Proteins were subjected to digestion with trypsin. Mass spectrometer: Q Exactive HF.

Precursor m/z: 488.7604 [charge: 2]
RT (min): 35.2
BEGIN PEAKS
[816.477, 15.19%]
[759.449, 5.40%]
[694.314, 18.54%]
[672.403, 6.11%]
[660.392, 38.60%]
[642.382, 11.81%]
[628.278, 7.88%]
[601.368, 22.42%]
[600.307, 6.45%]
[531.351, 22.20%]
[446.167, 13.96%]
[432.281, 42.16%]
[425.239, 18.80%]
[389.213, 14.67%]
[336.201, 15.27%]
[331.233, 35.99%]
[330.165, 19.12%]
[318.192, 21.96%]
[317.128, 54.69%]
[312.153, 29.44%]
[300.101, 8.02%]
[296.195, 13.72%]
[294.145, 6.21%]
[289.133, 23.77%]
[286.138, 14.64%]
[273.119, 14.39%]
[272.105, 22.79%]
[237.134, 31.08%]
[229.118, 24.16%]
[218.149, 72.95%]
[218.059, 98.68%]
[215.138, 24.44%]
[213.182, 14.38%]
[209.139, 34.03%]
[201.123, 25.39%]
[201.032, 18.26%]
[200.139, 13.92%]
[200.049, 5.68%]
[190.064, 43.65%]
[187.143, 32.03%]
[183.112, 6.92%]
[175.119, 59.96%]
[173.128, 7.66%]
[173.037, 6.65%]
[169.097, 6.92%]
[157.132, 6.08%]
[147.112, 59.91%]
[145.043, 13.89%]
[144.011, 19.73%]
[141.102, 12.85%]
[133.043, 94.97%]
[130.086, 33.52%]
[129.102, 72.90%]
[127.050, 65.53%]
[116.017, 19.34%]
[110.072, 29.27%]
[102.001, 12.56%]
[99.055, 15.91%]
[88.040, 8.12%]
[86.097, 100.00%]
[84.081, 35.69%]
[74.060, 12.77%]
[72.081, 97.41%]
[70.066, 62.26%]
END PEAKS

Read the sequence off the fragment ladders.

The precursor, m/z 488.7604 with charge state 2+, has neutral mass 975.506 Da.

y series from the C-terminal end, starting value H2O + H+ (19.018):
y1 147.112: +128.094 = K
y2 218.149: +71.037 = A
y3 331.233: +113.084 = L/I
y4 432.281: +101.048 = T
y5 531.351: +99.070 = V
y6 660.392: +129.041 = E
y? 816.477: +156.085 = a gap that may be R, or G + V (this step gives no order)
Subtract the last y ion from the whole peptide (MH+): 160.04 = C(+57.02)

b series, read from the N-terminus, starting from a proton (1.007):
b2 218.059: +217.052 = a gap that may be C(+57.02) + G (this step gives no order)
b3 317.128: +99.069 = V
b4 446.167: +129.039 = E

Joining the ladders at b 218.059 and y 816.477: 57.02 = G

Record: peptide C(+57.02)GVEVTLAK, matched; mass 975.506 Da, calculated. The mass differences alone cannot distinguish L from I.

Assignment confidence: very strong
Peak assignments:
72.081	imm(V)
74.060	imm(T)
84.081	imm(K-NH3)
86.097	imm(L/I)
129.102	y1-H2O
130.086	y1-NH3
133.043	a1
147.112	y1
187.143	TL-CO internal
190.064	a2
200.049	b2-H2O
200.139	y2-H2O
201.123	y2-NH3
215.138	TL internal
218.059	b2
218.149	y2
229.118	VE internal
286.138	GVE internal
289.133	a3
312.153	EVT-H2O internal
317.128	b3
330.165	EVT internal
331.233	y3
432.281	y4
446.167	b4
531.351	y5
628.278	b6-H2O
642.382	y6-H2O
660.392	y6
816.477	y8